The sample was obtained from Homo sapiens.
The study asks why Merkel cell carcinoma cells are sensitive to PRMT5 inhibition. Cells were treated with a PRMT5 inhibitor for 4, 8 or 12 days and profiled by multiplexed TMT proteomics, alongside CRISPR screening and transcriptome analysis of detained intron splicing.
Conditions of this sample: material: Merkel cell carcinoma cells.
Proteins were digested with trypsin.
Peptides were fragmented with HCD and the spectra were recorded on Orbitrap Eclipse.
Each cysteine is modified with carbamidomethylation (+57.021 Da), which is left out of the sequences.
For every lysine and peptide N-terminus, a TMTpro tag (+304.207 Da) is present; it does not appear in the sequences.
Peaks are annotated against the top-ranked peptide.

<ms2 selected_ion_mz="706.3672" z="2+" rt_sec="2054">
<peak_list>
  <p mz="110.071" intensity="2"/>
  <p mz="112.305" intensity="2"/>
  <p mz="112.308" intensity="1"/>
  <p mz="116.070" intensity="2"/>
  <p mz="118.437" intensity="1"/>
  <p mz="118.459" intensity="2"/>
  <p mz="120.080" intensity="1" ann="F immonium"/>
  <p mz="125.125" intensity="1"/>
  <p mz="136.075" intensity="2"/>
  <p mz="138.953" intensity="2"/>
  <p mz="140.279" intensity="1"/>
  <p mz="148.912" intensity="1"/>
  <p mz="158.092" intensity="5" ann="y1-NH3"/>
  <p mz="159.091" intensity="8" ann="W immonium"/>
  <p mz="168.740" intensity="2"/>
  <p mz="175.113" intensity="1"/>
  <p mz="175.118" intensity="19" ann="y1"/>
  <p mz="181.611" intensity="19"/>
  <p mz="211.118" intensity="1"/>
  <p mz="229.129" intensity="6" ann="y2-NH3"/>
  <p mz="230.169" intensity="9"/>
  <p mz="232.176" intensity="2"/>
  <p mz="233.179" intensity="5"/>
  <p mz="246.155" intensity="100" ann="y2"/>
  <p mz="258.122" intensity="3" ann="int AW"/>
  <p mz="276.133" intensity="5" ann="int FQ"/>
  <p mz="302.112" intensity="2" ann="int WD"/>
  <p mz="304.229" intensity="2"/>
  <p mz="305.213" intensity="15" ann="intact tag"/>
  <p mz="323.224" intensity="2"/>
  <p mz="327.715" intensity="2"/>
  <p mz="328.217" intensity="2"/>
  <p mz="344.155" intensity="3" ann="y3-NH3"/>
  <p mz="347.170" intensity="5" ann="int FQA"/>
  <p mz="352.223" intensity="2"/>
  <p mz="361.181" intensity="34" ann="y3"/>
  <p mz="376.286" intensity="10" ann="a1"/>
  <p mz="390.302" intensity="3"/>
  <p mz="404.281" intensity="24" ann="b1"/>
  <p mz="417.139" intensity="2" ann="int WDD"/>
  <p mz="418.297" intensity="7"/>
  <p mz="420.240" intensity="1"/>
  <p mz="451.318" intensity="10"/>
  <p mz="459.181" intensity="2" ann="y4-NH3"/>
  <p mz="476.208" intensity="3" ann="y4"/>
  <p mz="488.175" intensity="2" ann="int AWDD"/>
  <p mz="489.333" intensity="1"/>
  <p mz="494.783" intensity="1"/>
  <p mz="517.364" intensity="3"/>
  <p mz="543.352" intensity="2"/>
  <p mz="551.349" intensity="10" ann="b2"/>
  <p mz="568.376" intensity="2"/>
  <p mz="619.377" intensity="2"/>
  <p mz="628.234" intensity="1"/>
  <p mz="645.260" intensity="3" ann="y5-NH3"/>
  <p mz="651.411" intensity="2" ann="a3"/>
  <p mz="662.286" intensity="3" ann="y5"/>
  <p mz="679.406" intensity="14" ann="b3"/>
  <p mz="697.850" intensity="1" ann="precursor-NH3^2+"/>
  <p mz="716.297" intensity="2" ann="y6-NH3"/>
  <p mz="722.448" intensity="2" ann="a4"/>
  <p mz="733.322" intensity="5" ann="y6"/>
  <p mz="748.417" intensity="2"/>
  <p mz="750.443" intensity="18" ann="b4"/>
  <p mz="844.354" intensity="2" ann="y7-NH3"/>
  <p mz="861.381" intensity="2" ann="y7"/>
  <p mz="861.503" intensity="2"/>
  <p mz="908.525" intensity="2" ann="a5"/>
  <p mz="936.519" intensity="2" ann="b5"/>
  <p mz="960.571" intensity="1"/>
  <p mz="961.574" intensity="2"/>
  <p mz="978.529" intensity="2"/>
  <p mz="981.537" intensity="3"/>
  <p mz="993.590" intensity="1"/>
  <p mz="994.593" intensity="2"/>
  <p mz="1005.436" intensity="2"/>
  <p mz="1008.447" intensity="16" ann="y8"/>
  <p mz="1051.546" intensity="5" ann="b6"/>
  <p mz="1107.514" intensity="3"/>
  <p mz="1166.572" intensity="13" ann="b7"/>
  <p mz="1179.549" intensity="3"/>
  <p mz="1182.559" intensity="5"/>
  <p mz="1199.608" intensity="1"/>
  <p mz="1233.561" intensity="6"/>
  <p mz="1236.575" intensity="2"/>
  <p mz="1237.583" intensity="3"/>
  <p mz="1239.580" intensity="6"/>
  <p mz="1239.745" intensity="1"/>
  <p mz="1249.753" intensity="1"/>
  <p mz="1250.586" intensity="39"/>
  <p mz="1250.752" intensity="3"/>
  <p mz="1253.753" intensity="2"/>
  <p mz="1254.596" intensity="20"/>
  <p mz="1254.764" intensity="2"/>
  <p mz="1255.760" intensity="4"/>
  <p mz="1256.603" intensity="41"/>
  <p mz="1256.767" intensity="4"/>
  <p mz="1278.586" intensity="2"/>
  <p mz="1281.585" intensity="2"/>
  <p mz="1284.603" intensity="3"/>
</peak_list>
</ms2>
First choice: VFQAWDDAR
Confidence in the match: confident, 99%
Other contenders: none
PTMs: only the fixed ones; Chemical formula: C58[13C]7H95N15[15N]2O18; Matched intensity: 56%; Protein's organism: Homo sapiens; Precursor neutral mass: 1410.720 Da; Peptide ends: one end was not made by the enzyme